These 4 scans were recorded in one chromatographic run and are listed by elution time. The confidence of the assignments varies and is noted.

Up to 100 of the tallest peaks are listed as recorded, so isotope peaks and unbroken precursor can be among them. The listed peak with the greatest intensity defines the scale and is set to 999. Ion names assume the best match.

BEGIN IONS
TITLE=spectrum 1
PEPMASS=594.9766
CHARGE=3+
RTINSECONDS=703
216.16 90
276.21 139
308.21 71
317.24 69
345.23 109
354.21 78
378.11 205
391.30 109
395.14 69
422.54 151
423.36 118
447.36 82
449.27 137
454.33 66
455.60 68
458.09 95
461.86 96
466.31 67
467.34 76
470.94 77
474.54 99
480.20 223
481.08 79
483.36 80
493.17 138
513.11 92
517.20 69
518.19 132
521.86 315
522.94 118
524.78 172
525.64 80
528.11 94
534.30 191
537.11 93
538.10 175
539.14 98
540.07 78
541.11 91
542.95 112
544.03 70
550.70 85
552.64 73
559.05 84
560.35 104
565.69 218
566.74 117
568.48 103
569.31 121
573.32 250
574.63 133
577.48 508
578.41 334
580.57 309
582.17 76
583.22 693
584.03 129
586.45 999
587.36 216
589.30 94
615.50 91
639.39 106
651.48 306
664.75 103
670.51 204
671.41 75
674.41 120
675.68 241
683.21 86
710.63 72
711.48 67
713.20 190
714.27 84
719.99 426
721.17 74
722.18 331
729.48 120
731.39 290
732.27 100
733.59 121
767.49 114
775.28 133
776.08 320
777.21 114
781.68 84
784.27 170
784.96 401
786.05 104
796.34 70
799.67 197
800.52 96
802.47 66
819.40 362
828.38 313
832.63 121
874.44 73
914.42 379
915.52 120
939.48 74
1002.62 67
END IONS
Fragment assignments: no ion series assigned
What it could be: unassigned

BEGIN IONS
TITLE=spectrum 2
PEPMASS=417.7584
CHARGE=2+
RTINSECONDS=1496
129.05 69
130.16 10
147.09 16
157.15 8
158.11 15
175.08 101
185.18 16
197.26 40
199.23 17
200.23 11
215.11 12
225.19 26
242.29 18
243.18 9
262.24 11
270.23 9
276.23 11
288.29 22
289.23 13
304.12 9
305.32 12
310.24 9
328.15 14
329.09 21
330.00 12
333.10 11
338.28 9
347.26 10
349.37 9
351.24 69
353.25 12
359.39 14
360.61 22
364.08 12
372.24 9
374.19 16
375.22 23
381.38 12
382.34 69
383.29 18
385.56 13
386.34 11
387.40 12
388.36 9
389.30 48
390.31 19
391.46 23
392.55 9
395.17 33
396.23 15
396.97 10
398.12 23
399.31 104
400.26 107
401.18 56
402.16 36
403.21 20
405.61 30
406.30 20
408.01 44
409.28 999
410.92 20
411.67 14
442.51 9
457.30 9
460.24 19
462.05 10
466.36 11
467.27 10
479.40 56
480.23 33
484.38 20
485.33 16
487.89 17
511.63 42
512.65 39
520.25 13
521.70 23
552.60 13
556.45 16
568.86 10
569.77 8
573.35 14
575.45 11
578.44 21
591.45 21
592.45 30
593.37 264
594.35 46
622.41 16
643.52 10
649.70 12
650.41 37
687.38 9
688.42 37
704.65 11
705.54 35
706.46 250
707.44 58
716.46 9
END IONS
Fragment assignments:
y3+: 351.24
y5+: 593.37
y6+: 706.46
y1-H2O+: 129.05
b2-NH3+: 225.19
y5+ M+1: 594.35
y6+ M+1: 707.44
What it could be:
#1 KIIEGFK, probability 75%

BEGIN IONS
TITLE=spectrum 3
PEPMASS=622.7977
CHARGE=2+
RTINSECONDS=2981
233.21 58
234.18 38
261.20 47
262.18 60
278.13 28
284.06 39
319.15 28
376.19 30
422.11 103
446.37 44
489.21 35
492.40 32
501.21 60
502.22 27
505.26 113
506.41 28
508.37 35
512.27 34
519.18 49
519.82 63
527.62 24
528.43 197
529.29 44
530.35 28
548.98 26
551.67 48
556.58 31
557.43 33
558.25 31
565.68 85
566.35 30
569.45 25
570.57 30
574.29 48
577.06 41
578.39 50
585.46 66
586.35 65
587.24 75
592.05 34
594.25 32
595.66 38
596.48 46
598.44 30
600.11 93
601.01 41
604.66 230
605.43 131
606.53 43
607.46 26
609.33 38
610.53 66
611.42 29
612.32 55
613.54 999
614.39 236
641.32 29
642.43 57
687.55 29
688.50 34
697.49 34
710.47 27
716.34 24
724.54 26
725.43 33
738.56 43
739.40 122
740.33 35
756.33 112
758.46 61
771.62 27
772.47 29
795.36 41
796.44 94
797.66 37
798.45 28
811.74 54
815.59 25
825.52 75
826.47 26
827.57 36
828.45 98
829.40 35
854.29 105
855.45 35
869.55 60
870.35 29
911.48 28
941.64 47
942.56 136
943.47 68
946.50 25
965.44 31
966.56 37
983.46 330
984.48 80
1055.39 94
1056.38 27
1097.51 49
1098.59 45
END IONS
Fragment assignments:
y4+: 512.27
y6+: 756.33
y8+: 983.46
y9++: 565.68
b3+: 376.19
b4+: 489.21
y5-H2O+: 609.33
y6-NH3+: 739.40
b5-H2O+: 600.11
b6-NH3+: 716.34
precursor-H2O++: 613.54
b5-H2O+ M+1: 601.01
y6-NH3+ M+1: 740.33
y8+ M+1: 984.48
What it could be:
#1 NFNIEDHIDK, probability 95%
Calculated monoisotopic mass: 1243.5833 Da
Order taken from the database: E5-D6, H7-K10

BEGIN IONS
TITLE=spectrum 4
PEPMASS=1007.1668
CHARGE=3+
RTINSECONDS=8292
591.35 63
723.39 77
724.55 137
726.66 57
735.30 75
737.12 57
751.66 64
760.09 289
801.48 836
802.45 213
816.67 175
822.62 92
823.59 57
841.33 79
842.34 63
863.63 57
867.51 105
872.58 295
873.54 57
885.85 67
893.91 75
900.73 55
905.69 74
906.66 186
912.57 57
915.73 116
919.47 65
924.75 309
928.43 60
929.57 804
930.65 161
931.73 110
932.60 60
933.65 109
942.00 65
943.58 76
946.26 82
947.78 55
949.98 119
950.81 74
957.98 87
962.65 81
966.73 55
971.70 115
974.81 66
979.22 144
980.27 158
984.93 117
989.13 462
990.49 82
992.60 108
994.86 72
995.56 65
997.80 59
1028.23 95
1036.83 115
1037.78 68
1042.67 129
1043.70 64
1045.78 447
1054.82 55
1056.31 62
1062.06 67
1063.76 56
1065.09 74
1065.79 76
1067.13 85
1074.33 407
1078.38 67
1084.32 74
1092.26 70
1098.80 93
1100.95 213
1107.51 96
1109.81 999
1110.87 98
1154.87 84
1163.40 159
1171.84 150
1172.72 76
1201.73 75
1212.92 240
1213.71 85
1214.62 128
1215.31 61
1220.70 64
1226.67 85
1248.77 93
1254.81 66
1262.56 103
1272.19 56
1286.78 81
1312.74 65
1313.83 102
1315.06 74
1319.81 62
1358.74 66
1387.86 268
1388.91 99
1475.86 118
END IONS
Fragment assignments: no ion series assigned
What it could be: not identified

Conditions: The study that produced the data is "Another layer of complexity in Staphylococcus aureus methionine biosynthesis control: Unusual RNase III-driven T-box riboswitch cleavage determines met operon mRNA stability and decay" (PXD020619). The material is from Staphylococcus aureus subsp. aureus str. Newman. Sample conditions: strain: Newman; material: cells; medium: chemically defined medium without methionine; treatment: methionine addition after methionine deprivation; dose: 10 mM methionine; time: 240 min after methionine addition; method: Orbitrap Elite, label-free. Peptides were produced with trypsin as the protease. MS/MS fragmentation: CID. Low-resolution MS/MS; allow 0.5 m/z on fragment masses.